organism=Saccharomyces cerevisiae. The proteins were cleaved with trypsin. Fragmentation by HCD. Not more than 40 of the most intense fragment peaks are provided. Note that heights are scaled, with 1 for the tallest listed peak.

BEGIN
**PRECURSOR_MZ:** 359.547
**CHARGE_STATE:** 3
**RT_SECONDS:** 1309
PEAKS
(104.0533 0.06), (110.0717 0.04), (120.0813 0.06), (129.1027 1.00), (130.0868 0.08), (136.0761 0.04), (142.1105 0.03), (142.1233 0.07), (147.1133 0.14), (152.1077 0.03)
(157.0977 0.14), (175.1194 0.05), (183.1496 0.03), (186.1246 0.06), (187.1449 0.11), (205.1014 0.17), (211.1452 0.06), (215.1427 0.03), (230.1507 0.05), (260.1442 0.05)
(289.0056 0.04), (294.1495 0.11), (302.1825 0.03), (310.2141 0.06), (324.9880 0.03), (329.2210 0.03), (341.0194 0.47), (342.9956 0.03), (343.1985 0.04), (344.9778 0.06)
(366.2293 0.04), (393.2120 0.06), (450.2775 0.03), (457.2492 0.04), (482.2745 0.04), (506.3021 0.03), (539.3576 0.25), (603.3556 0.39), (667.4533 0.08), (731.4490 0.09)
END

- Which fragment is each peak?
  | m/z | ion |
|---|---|
| 129.1027 | y1-H2O |
| 603.3556 | y5 |
| 539.3576 | y5-CH4SO |
| 147.1133 | y1 |
| 187.1449 | a2 |
| 294.1495 | y2 |
| 731.4490 | y6 |
| 667.4533 | y6-CH4SO |
| 130.0868 | y1-NH3 |
| 310.2141 | internal PLV |
| 104.0533 | imm. M |
| 230.1507 | y2-CH4SO |
| 482.2745 | y8 2+ |
| 366.2293 | y6 2+ |
| 457.2492 | b4-NH3 |
| 329.2210 | y3-CH4SO |
| 506.3021 | y4 |
| 450.2775 | y8-CH4SO 2+ |
| 302.1825 | y5 2+ |
| 215.1427 | b2 |

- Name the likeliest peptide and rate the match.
  LTMKPLVM(ox)K [99%]

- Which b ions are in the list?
  b2.